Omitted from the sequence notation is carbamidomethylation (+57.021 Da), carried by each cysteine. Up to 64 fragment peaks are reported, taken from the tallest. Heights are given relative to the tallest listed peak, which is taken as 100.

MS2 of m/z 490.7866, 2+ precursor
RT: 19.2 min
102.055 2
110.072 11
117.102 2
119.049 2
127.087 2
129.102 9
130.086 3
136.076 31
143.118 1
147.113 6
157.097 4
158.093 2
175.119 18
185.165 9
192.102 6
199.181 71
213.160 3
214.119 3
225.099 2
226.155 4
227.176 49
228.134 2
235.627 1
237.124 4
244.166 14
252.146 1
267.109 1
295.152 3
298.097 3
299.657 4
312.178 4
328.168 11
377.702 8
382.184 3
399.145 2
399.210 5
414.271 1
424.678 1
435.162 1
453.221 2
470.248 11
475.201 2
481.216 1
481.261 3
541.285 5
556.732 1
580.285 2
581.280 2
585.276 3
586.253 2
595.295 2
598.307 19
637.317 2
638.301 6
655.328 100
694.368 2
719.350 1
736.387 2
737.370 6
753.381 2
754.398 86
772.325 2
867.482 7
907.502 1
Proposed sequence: LLVGGAASHR (99%)
PTMs: none; Formula: C42H73N15O12; Monoisotopic mass: 979.5563 Da; Bond coverage: 9 of 9; Source protein: Nicotinate-nucleotide pyrophosphorylase [carboxylating] (QPRT, Q15274); Organism: Homo sapiens; Neutral mass: 979.559 Da; Residues whose order the peaks leave open: none
Peak labels:
ion	m/z
y1	175.119
y2	312.178
y3	399.210
y4	470.248
y5	541.285
y6	598.307
y6²⁺	299.657
y7	655.328
y7²⁺	328.168
y8	754.398
y8²⁺	377.702
y9	867.482
b2	227.176
y1-NH3	158.093
y2-NH3	295.152
y3-NH3	382.184
y4-NH3	453.221
y6-NH3	581.280
y7-H2O	637.317
y7-NH3	638.301
y8-H2O	736.387
y8-NH3	737.370
a2	199.181
internal VG-CO	129.102
internal VG	157.097
internal LV-CO	185.165
internal LV	213.160
internal VGG	214.119
internal SH	225.099
H immonium	110.072

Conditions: The specimen is from Homo sapiens. Conditions of this sample: clinical group: histologically normal; time: adult; material: kidney; extract: basic reversed-phase peptide fractionation; method: basic reversed-phase fractionation, LTQ Orbitrap Velos; fraction: 16. Method used for fragmentation: HCD.